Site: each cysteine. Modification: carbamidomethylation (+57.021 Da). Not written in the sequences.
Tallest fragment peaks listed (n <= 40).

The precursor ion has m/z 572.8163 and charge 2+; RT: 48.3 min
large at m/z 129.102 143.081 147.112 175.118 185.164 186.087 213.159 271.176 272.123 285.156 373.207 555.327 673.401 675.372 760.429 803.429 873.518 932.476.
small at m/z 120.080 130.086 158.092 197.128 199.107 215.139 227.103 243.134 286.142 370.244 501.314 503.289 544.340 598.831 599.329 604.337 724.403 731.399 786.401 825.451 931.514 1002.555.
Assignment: AAEISTAVVQR
Chance of being right: 0.98
Not ruled out: none
Modifications: none; Chemical formula: C48H85N15O17; Calculated mass: 1143.6248 Da; Measured neutral mass: 1143.618 Da
Peak identities:
175.12: y1
501.31: y4
673.40: y6
760.43: y7
873.52: y8
1002.56: y9
143.08: b2
272.12: b3
158.09: y1-NH3
555.33: y5-NH3
373.21: int ISTA
Likely co-fragmented peptide: VLEQATQSLR, charge 2, m/z 572.82; its peaks: b2 213.16, y4 503.29, y5 604.34, y6 675.37, y7 803.43, y8 932.48

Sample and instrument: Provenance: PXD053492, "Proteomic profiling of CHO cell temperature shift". Derived from Cricetulus griseus. The sample: strain: CHO-K1 (monoclonal antibody producing); material: cells; medium: SFM-II; treatment: temperature shift to 31 °C. The protease here was trypsin. The mass spectrometer used was Orbitrap Eclipse, with HCD as the fragmentation method.